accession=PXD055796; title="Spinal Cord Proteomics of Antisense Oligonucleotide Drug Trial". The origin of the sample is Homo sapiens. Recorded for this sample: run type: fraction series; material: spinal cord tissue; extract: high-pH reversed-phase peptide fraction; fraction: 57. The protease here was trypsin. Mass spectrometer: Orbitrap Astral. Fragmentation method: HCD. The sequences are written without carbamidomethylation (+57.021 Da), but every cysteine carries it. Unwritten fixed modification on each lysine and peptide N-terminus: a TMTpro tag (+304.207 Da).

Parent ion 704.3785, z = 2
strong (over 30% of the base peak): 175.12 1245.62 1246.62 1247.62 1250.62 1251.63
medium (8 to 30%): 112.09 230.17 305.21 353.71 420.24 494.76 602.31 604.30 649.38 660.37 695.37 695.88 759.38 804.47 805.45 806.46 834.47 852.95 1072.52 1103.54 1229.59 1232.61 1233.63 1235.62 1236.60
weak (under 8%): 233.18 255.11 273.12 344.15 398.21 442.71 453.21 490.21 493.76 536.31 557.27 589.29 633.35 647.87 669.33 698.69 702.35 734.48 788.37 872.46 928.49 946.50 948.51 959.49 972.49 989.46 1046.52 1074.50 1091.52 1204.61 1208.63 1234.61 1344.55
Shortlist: {"GSSLGAGNVADR": "firm, 99%"}
PTMs: only the fixed ones; Molecular formula: C51[13C]7H99N17[15N]2O21; Calculated monoisotopic mass: 1406.7438 Da; Share of listed intensity explained: 31%; Backbone bonds with an ion: 8 of 11; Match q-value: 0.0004; Protein's organism: Homo sapiens
Labelled peaks: 112.09 [R-NH3 immonium]; 175.12 [y1]; 273.12 [y2-NH3]; 305.21 [tag ion]; 344.15 [y3-NH3]; 536.31 [b3]; 557.27 [y5-NH3]; 649.38 [b4]; 695.37 [precursor-H2O++]; 695.88 [precursor-NH3++]; 702.35 [y7]; 759.38 [y8]; 834.47 [b7]; 872.46 [y9]; 948.51 [b8]; 959.49 [y10]; 1046.52 [y11]; 1233.63 [b11]